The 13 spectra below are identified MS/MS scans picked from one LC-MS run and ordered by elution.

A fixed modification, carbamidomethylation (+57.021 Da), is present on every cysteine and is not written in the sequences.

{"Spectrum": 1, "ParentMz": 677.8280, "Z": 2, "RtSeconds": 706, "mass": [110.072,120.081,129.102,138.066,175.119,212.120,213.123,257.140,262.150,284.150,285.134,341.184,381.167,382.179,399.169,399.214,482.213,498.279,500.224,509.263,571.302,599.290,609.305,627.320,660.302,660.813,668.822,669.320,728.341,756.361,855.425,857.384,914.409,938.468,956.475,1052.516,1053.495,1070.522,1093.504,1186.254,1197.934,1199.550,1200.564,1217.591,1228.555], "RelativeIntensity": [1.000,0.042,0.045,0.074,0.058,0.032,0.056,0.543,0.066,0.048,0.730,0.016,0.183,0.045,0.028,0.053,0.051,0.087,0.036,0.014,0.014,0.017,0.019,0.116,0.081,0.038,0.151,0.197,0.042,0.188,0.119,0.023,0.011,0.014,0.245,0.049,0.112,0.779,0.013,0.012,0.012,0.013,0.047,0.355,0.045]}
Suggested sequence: HFNTVEEVHSR (confidence 0.99)
Calculated mass: 1353.6426 Da
Precursor error: -0.8 ppm
Explained intensity: 91%
Cleavages seen: 10 of 10
Protein: Leukocyte elastase inhibitor (SERPINB1, P30740)
Assignments: 175.119 y1, 262.150 y2, 399.214 y3, 498.279 y4, 627.320 y5, 756.361 y6, 855.425 y7, 956.475 y8, 1070.522 y9, 1217.591 y10, 609.305 y10^2, 285.134 b2, 500.224 b4, 599.290 b5, 728.341 b6, 857.384 b7, 1093.504 b9, 382.179 y3-NH3, 938.468 y8-H2O, 1052.516 y9-H2O, 1053.495 y9-NH3, 1200.564 y10-NH3, 381.167 b3-H2O, 482.213 b4-H2O, 257.140 a2, 571.302 a5, 668.822 precursor-H2O^2, 669.320 precursor-NH3^2, 110.072 Imm-H, 120.081 Imm-F

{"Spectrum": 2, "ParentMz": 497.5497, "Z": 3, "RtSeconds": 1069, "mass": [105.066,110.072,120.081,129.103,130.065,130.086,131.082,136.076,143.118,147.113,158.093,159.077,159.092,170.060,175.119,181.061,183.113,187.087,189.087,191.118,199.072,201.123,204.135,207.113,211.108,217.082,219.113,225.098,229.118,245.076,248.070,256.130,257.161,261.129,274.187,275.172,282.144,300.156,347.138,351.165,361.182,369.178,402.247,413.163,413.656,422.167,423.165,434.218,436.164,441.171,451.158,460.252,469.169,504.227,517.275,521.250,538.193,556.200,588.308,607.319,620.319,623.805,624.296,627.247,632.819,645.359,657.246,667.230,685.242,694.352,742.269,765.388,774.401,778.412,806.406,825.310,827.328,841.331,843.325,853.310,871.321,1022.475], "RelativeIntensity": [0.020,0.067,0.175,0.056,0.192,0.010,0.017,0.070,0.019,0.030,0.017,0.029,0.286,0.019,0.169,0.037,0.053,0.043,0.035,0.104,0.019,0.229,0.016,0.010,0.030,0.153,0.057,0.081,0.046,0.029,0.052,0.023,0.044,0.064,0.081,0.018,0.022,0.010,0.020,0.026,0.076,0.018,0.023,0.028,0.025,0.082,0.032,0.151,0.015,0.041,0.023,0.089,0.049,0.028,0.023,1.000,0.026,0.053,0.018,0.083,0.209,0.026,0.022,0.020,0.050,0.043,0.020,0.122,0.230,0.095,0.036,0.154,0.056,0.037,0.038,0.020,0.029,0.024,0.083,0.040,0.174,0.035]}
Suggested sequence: DESHSEWVSCVR (confidence 0.99)
Calculated mass: 1489.6256 Da
Precursor error: +1.1 ppm
Explained intensity: 57%
Cleavages seen: 9 of 11
Protein: Small ribosomal subunit protein RACK1 (RACK1, P63244)
Assignments: 175.119 y1, 274.187 y2, 434.218 y3, 521.250 y4, 261.129 y4^2, 620.319 y5, 806.406 y6, 1022.475 y8, 245.076 b2, 469.169 b4, 556.200 b5, 685.242 b6, 871.321 b7, 436.164 b7^2, 158.093 y1-NH3, 257.161 y2-NH3, 504.227 y4-NH3, 451.158 b4-H2O, 538.193 b5-H2O, 667.230 b6-H2O, 853.310 b7-H2O, 217.082 a2, 441.171 a4, 657.246 a6, 843.325 a7, 225.098 internal SH, 248.070 internal SC, 347.138 internal VSC, 110.072 Imm-H, 159.092 Imm-W

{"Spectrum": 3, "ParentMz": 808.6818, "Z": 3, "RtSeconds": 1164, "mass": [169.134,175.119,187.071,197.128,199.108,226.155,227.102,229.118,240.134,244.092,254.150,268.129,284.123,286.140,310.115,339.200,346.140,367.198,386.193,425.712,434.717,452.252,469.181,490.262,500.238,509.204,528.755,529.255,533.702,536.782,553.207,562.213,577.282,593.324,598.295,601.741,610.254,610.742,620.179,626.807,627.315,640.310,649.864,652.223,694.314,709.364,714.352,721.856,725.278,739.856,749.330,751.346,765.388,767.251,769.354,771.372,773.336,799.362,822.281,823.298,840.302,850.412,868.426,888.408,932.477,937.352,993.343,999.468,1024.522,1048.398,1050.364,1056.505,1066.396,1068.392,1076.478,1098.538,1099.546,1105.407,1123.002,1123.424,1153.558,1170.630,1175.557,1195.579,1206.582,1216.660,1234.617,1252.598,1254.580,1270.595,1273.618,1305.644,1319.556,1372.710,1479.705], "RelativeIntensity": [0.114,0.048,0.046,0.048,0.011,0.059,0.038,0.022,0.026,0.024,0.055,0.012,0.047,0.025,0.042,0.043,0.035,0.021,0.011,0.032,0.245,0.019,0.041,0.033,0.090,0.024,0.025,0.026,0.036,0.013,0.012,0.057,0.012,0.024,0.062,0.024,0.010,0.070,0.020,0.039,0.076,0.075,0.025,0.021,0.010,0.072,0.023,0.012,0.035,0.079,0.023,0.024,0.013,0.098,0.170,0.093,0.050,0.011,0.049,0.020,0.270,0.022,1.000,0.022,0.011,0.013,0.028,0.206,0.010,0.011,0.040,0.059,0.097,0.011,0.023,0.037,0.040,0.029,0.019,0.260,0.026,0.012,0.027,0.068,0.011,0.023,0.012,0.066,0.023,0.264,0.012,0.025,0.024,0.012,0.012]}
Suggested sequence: [Acetyl]-M[Oxidation]FDYTDDPEGPVMPGSHSVER (confidence 0.90)
Calculated mass: 2423.0046 Da
Precursor error: +7.8 ppm
Explained intensity: 49%
Cleavages seen: 11 of 20
Protein: Nuclear cap-binding protein subunit 1 (NCBP1, Q09161)
Assignments: 175.119 y1, 490.262 y4, 627.315 y5, 714.352 y6, 771.372 y7, 386.193 y7^2, 868.426 y8, 434.717 y8^2, 999.468 y9, 500.238 y9^2, 1098.538 y10, 1195.579 y11, 598.295 y11^2, 1252.598 y12, 626.807 y12^2, 739.856 y14^2, 850.412 y8-H2O, 425.712 y8-H2O^2, 169.134 internal PV-CO, 187.071 internal EG, 197.128 internal PV, 199.108 internal PE-CO, 227.102 internal PE, 229.118 internal VE, 254.150 internal GPV, 284.123 internal PEG, 1099.546 y10+i

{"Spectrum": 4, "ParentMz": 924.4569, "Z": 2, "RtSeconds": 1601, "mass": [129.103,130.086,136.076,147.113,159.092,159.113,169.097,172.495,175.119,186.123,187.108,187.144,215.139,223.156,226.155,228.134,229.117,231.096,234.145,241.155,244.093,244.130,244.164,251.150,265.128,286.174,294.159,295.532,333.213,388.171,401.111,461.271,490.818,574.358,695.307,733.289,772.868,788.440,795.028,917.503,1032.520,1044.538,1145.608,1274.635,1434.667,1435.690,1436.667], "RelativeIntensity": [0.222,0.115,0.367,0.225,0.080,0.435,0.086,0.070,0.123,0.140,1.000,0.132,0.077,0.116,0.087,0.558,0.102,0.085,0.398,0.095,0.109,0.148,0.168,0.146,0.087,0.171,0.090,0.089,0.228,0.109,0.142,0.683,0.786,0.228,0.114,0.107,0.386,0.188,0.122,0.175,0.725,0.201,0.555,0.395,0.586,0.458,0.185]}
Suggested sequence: SVVQCEIDEDVIQVSK (confidence 0.99)
Calculated mass: 1846.8982 Da
Precursor error: +0.5 ppm
Explained intensity: 63%
Cleavages seen: 13 of 15
Protein: Spermidine synthase (SRM, P19623)
Assignments: 147.113 y1, 234.145 y2, 333.213 y3, 461.271 y4, 574.358 y5, 788.440 y7, 917.503 y8, 1032.520 y9, 1145.608 y10, 1274.635 y11, 1434.667 y12, 187.108 b2, 286.174 b3, 129.103 y1-H2O, 130.086 y1-NH3, 772.868 y13-H2O^2, 169.097 b2-H2O, 159.113 a2, 228.134 internal VQ, 229.117 internal ID

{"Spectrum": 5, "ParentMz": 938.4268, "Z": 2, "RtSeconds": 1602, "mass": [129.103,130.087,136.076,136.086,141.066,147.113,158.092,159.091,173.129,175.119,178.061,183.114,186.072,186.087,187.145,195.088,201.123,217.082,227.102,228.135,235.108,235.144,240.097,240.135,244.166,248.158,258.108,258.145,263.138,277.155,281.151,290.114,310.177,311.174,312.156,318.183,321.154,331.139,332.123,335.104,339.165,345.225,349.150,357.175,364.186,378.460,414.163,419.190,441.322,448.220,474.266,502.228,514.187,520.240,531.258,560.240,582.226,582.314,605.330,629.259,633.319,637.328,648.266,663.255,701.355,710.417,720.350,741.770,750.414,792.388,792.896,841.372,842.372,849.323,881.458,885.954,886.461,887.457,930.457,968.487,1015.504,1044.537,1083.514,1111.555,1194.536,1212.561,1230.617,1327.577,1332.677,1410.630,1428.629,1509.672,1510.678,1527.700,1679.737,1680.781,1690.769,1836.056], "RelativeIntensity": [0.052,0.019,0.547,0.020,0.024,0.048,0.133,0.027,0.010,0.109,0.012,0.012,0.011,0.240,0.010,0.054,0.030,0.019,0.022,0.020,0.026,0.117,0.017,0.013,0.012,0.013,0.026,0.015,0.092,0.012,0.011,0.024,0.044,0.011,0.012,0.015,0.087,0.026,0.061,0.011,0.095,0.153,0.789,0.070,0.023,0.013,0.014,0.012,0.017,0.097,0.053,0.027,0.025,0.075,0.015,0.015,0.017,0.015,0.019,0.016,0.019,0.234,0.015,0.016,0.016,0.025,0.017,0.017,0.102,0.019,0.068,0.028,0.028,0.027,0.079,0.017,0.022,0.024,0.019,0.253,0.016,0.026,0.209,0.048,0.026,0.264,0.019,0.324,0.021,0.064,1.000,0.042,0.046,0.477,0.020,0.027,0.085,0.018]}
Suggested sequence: NAYVTDEDSMIYEGIR (confidence 0.99)
Calculated mass: 1874.8356 Da
Precursor error: +1.8 ppm
Explained intensity: 79%
Cleavages seen: 13 of 15
Protein: Serine hydrolase BPHL (BPHL, Q86WA6)
Assignments: 175.119 y1, 345.225 y3, 474.266 y4, 637.328 y5, 750.414 y6, 881.458 y7, 968.487 y8, 1083.514 y9, 1212.561 y10, 1327.577 y11, 1428.629 y12, 1527.700 y13, 1690.769 y14, 186.087 b2, 349.150 b3, 448.220 b4, 1194.536 y10-H2O, 1410.630 y12-H2O, 1510.678 y13-NH3, 331.139 b3-H2O, 332.123 b3-NH3, 531.258 b5-H2O, 158.092 a2, 321.154 a3, 173.129 internal VT-CO, 183.114 internal VT-H2O, 201.123 internal VT, 217.082 internal TD, 235.108 internal AY, 235.144 internal YV-CO, 263.138 internal YV, 277.155 internal IY, 364.186 internal YVT, 136.076 Imm-Y

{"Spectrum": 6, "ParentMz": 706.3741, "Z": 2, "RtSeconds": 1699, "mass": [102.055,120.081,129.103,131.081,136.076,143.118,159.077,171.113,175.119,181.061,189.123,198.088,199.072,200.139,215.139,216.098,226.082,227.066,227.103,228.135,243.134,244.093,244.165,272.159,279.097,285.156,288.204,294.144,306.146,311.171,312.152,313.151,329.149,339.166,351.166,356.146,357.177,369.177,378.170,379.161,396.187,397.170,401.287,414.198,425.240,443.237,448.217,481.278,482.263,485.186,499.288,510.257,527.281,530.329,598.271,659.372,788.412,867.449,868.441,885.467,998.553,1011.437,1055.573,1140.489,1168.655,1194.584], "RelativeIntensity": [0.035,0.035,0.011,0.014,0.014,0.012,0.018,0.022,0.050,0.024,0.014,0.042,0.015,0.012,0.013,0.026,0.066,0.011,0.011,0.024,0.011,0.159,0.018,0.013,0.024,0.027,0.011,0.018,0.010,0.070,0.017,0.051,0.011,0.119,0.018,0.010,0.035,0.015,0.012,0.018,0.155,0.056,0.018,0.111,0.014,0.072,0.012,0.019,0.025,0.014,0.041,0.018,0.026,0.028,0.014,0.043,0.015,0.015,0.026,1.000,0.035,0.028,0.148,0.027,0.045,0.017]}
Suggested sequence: ENLGIPEEELLR (confidence 0.99)
Calculated mass: 1410.7355 Da
Precursor error: -1.3 ppm
Explained intensity: 80%
Cleavages seen: 10 of 11
Protein: Protein Dr1 (DR1, Q01658)
Assignments: 175.119 y1, 288.204 y2, 401.287 y3, 530.329 y4, 659.372 y5, 788.412 y6, 885.467 y7, 443.237 y7^2, 998.553 y8, 1055.573 y9, 1168.655 y10, 244.093 b2, 357.177 b3, 414.198 b4, 527.281 b5, 867.449 y7-H2O, 868.441 y7-NH3, 226.082 b2-H2O, 227.066 b2-NH3, 339.166 b3-H2O, 396.187 b4-H2O, 397.170 b4-NH3, 510.257 b5-NH3, 102.055 a1, 216.098 a2, 499.288 a5, 143.118 internal LG-CO, 171.113 internal LG, 200.139 internal NL-CO, 215.139 internal EL-CO, 227.103 internal PE, 228.135 internal NL, 243.134 internal EL, 285.156 internal NLG, 356.146 internal PEE, 485.186 internal PEEE, 598.271 internal PEEEL

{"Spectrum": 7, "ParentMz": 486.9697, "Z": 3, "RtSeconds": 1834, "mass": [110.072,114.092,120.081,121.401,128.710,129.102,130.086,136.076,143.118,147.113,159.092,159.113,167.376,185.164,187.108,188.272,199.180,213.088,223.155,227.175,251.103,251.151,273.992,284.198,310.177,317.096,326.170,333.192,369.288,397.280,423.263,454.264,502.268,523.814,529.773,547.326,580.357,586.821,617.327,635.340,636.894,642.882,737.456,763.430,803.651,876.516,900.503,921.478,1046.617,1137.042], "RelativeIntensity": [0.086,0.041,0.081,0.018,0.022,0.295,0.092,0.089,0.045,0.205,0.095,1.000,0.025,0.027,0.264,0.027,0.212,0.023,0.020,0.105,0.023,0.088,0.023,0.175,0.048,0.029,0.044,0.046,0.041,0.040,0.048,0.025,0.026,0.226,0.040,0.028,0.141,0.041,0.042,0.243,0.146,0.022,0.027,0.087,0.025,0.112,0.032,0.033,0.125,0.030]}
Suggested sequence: SVILGLLKPDLYK (confidence 0.99)
Calculated mass: 1457.8858 Da
Precursor error: +1.0 ppm
Explained intensity: 78%
Cleavages seen: 9 of 12
Protein: TELO2-interacting protein 2 (TTI2, Q6NXR4)
Assignments: 147.113 y1, 310.177 y2, 423.263 y3, 635.340 y5, 763.430 y6, 876.516 y7, 1046.617 y9, 523.814 y9^2, 580.357 y10^2, 636.894 y11^2, 187.108 b2, 129.102 y1-H2O, 130.086 y1-NH3, 617.327 y5-H2O, 159.113 a2, 199.180 internal IL-CO, 213.088 internal PD, 227.175 internal IL, 284.198 internal ILG, 326.170 internal PDL, 397.280 internal ILGL, 454.264 internal LKPD, 136.076 Imm-Y

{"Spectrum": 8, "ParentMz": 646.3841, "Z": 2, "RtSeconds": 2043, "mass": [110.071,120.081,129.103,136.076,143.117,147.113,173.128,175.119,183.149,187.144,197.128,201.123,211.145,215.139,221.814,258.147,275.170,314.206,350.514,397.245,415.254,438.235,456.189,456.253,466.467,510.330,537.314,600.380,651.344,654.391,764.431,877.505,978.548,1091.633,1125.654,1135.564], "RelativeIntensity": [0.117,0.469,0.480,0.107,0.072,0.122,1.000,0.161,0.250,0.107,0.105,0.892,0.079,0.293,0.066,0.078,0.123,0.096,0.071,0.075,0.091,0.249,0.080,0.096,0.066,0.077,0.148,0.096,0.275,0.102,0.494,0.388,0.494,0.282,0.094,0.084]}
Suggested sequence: SLLTLLNVYQK (confidence 0.99)
Calculated mass: 1290.7547 Da
Precursor error: -0.8 ppm
Explained intensity: 76%
Cleavages seen: 8 of 10
Protein: Protein TASOR (TASOR, Q9UK61)
Assignments: 147.113 y1, 275.170 y2, 438.235 y3, 651.344 y5, 764.431 y6, 877.505 y7, 978.548 y8, 1091.633 y9, 201.123 b2, 314.206 b3, 415.254 b4, 129.103 y1-H2O, 258.147 y2-NH3, 537.314 y9-H2O^2, 397.245 b4-H2O, 510.330 b5-H2O, 173.128 a2, 187.144 internal LT-CO, 197.128 internal LT-H2O, 215.139 internal LT, 136.076 Imm-Y

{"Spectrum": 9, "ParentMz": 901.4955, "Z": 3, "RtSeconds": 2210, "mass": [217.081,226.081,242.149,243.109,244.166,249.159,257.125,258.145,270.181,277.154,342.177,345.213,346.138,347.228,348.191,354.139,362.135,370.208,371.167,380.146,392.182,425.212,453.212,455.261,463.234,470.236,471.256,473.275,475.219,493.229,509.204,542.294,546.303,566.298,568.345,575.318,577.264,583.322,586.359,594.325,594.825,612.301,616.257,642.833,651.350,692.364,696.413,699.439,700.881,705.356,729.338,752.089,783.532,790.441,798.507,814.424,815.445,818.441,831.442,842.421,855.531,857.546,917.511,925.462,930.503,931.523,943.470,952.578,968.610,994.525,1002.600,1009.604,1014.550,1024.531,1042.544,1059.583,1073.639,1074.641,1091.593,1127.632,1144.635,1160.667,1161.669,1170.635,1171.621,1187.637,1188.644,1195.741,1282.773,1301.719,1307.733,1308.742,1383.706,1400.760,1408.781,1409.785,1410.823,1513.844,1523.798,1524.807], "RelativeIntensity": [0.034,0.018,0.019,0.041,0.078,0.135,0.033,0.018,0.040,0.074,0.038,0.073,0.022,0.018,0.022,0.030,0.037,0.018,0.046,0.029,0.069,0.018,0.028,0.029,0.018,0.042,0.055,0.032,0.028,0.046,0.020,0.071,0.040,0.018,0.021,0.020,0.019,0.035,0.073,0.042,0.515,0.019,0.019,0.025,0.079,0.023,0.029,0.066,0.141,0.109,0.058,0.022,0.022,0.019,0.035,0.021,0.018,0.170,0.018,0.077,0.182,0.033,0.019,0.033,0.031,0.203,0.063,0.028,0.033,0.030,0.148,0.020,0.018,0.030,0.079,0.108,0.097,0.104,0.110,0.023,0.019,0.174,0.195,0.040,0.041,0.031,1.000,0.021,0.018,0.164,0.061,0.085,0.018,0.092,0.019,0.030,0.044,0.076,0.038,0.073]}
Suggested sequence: KDQVAYLIQQNVIPPFCNLLTVK with an M+1 precursor (confidence 0.90)
Calculated mass: 2700.4673 Da
Explained intensity: 53%
Cleavages seen: 12 of 22
Protein: Importin subunit alpha-3 (KPNA4, O00629)
Assignments: 347.228 y3, 1091.593 y9, 546.303 y9^2, 1188.644 y10, 594.825 y10^2, 1301.719 y11, 471.256 b4, 542.294 b5, 705.356 b6, 818.441 b7, 931.523 b8, 1059.583 b9, 1187.637 b10, 594.325 b10^2, 651.350 b11^2, 1400.760 b12, 700.881 b12^2, 1513.844 b13, 1171.621 y10-NH3, 642.833 b11-NH3^2, 692.364 b12-NH3^2, 790.441 a7, 242.149 internal IQ, 243.109 internal QN, 257.125 internal QQ, 342.177 internal QNV, 348.191 internal AYL, 370.208 internal IQQ, 371.167 internal QQN, 455.261 internal QNVI, 470.236 internal QQNV, 616.257 internal PPFCN, 729.338 internal PPFCNL
Probable second peptide in the scan: LYDTFSAFGVILQTPK/2 at m/z 900.48, with 244.166 y2, 277.154 b2, 345.213 y3, 392.182 b3, 473.275 y4, 493.229 b4, 586.359 y5, 699.439 y6, 798.507 y7, 855.531 y8, 1002.600 y9, 1073.639 y10, 1160.667 y11, 1307.733 y12, 1408.781 y13

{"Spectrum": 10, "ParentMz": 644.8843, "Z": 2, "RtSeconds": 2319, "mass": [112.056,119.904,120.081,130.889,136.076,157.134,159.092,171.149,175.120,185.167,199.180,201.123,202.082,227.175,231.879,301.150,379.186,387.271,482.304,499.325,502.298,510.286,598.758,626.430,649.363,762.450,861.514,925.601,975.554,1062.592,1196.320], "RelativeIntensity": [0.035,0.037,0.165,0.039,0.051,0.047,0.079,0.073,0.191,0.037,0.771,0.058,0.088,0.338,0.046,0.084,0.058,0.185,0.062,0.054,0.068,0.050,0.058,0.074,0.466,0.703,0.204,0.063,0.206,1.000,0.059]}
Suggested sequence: LLSNVLFDVLR (confidence 0.99)
Calculated mass: 1287.7551 Da
Precursor error: -0.8 ppm
Explained intensity: 84%
Cleavages seen: 8 of 10
Protein: E3 ubiquitin-protein ligase RNF123 (RNF123, Q5XPI4)
Assignments: 175.120 y1, 387.271 y3, 502.298 y4, 649.363 y5, 762.450 y6, 861.514 y7, 975.554 y8, 1062.592 y9, 227.175 b2, 510.286 b5-NH3, 199.180 a2, 201.123 internal LS, 202.082 internal SN, 301.150 internal SNV, 120.081 Imm-F

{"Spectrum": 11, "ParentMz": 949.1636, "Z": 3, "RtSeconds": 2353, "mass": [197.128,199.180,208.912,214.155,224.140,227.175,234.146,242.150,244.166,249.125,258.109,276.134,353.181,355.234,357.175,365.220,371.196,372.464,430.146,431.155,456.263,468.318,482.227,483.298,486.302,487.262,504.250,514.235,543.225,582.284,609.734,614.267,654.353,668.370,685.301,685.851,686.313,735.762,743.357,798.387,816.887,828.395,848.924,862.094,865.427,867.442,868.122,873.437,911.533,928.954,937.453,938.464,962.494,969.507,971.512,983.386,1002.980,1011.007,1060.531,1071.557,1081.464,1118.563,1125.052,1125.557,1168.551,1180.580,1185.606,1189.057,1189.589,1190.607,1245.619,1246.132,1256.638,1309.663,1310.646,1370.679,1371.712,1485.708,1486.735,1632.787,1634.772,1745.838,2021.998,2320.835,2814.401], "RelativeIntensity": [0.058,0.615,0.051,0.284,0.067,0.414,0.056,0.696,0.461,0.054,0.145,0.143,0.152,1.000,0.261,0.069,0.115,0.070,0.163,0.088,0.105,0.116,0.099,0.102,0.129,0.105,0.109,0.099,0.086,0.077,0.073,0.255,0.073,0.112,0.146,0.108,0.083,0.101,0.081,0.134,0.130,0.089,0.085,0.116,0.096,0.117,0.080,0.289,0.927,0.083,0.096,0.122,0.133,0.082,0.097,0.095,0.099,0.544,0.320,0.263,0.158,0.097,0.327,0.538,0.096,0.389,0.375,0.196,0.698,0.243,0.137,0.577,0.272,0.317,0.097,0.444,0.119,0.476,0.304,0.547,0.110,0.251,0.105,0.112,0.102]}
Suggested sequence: LLQLQEVFQLFDNANCPSLQNKPK with an M+1 precursor (confidence 0.90)
Calculated mass: 2843.4640 Da
Explained intensity: 63%
Cleavages seen: 17 of 23
Protein: Caspase-2 (CASP2, P42575)
Assignments: 244.166 y2, 486.302 y4, 911.533 y8, 456.263 y8^2, 1071.557 y9, 1185.606 y10, 1256.638 y11, 1370.679 y12, 685.851 y12^2, 1485.708 y13, 743.357 y13^2, 1632.787 y14, 816.887 y14^2, 1745.838 y15, 873.437 y15^2, 937.453 y16^2, 1011.007 y17^2, 1060.531 y18^2, 1125.052 y19^2, 1245.619 y21^2, 1309.663 y22^2, 227.175 b2, 355.234 b3, 468.318 b4, 928.954 y16-NH3^2, 1180.580 y20-NH3^2, 199.180 a2, 214.155 internal LQ-CO, 242.150 internal LQ, 258.109 internal QE, 276.134 internal FQ, 357.175 internal QEV, 668.370 internal PSLQNK, 1125.557 y19^2+i

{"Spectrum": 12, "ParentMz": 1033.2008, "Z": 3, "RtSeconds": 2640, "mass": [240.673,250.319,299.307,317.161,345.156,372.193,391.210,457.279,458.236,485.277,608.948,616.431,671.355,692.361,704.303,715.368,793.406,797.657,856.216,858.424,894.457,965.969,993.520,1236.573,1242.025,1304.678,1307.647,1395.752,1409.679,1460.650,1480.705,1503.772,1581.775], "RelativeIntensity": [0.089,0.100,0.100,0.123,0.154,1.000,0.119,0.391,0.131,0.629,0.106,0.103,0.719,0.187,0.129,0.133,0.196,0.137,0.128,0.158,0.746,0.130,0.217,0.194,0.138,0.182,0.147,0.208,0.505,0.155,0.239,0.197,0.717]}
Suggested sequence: QIFLWDVNTLTALTASNNTVTTSSLSGNK with an M+1 precursor (confidence 0.90)
Calculated mass: 3095.5775 Da
Explained intensity: 60%
Cleavages seen: 7 of 28
Protein: WD repeat-containing protein 48 (WDR48, Q8TAF3)
Assignments: 692.361 y7, 793.406 y8, 894.457 y9, 993.520 y10, 1409.679 y14, 1480.705 y15, 1581.775 y16, 372.193 b3-NH3, 485.277 b4-NH3, 671.355 b5-NH3

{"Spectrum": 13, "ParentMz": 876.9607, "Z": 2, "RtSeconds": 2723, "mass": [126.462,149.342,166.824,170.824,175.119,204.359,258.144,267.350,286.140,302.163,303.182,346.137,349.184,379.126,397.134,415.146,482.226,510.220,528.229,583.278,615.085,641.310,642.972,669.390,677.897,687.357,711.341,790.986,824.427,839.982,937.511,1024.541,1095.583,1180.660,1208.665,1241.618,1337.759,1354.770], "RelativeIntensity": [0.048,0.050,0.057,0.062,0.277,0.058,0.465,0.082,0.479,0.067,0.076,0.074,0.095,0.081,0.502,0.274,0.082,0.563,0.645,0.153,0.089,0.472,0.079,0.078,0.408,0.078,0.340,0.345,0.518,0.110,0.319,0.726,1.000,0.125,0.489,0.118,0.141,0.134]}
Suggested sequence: QDSTLLASLLQSFSSR (confidence 0.99)
Calculated mass: 1751.9054 Da
Precursor error: +0.8 ppm
Explained intensity: 54%
Cleavages seen: 9 of 15
Protein: Nuclear receptor-interacting protein 1 (NRIP1, P48552)
Assignments: 175.119 y1, 349.184 y3, 583.278 y5, 711.341 y6, 824.427 y7, 937.511 y8, 1024.541 y9, 1095.583 y10, 1208.665 y11, 415.146 b4-NH3, 528.229 b5-NH3, 641.310 b6-NH3

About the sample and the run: The biological source of the sample is Homo sapiens. Recorded for this sample: run type: fraction series; strain: Hep3B; material: cells; health: hepatocellular carcinoma; method: Q Exactive, data-dependent LC-MS/MS; fraction: fraction 21. MS/MS fragmentation: HCD.